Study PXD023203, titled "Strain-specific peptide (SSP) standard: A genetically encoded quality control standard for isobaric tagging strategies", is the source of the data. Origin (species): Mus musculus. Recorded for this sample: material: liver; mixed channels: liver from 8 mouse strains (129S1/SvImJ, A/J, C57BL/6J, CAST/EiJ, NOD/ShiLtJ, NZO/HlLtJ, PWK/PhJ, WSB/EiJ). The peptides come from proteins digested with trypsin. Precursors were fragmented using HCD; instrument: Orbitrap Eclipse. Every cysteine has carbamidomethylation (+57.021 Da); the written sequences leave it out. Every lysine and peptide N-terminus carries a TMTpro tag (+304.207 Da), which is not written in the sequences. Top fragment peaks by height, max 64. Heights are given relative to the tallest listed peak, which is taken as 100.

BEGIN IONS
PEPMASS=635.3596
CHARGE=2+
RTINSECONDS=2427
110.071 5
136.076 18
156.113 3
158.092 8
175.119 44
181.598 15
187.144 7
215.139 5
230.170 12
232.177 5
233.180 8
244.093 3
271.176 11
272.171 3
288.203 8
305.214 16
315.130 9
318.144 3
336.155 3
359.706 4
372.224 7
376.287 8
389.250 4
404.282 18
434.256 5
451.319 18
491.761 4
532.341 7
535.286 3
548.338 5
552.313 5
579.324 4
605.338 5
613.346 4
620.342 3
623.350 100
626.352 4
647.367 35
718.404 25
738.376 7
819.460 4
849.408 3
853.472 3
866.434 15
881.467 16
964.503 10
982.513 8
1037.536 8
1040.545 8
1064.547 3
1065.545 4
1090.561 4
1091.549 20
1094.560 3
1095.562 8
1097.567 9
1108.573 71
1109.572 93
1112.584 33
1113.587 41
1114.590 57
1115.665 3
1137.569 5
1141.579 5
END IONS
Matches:
#1 VQDAYTLR (99%)
Modifications: only the fixed ones | Formula: C50[13C]7H93N13[15N]2O17 | Calculated mass: 1268.7049 Da | Precursor error: -0.2 ppm | Share of listed intensity explained: 47% | Bonds covered: 7 of 7 | Protein's organism: Mus musculus | Neutral mass: 1268.705 Da
Fragment ions: 175.119 is y1 | 288.203 is y2 | 389.250 is y3 | 552.313 is y4 | 623.350 is y5 | 738.376 is y6 | 866.434 is y7 | 404.282 is b1 | 532.341 is b2 | 647.367 is b3 | 718.404 is b4 | 881.467 is b5 | 982.513 is b6 | 158.092 is y1-NH3 | 271.176 is y2-NH3 | 372.224 is y3-NH3 | 535.286 is y4-NH3 | 605.338 is y5-H2O | 849.408 is y7-NH3 | 964.503 is b6-H2O | 376.287 is a1 | 853.472 is a5 | 626.352 is p-H2O++ | 187.144 is internal-TL-CO | 215.139 is internal-TL | 244.093 is internal-QD | 315.130 is internal-QDA | 318.144 is internal-AYT-H2O | 336.155 is internal-AYT | 136.076 is immonium Y | 305.214 is cleaved tag